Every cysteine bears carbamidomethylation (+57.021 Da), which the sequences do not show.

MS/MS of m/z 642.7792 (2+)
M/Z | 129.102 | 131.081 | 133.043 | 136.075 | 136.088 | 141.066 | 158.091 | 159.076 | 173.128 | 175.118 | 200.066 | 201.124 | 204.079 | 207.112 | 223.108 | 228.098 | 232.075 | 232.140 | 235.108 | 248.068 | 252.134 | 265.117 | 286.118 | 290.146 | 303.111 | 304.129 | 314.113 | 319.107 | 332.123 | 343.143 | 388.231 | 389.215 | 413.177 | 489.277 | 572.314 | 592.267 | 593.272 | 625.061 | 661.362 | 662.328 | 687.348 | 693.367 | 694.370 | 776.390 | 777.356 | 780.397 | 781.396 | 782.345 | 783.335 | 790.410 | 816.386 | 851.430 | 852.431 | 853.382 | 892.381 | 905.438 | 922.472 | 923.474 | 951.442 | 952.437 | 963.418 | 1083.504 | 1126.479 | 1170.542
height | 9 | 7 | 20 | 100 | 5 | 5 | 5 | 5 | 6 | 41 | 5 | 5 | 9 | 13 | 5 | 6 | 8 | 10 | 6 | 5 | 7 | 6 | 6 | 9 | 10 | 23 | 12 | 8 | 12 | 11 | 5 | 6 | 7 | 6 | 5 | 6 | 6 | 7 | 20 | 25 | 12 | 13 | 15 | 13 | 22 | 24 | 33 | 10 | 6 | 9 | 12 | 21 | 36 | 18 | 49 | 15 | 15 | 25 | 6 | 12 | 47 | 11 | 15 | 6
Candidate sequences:
- GTYADDCLVDR, probability 0.99
Mods: only the fixed ones
Share of listed intensity explained: 41%
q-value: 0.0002
Observed mass: 1283.544 Da
Assigned peaks:
131.08,a2+
133.04,C(cam) immonium
136.08,Y immonium
141.07,b2-H2O+
158.09,y1-NH3+
159.08,b2+
175.12,y1+
290.15,y2+
304.13,b3-H2O+
389.22,y3+
662.33,y5+
777.36,y6+
892.38,y7+
963.42,y8+
1126.48,y9+

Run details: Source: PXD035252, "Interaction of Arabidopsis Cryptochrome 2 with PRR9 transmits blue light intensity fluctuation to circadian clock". Sample origin: Arabidopsis thaliana. Two-week-old PRR9:PRR9-GFP seedlings, 5 h blue light; GFP-Trap immunoprecipitation, on-bead trypsin digestion; 20 cm EASY-Spray C18 nanoLC, 75 min gradient; Orbitrap Fusion Lumos DDA with HCD; Proteome Discoverer 2.4 with phosphorylation as variable modification. Peptides were produced with trypsin as the protease. The peptide ions were fragmented by HCD; the mass spectrometer was Orbitrap Fusion Lumos.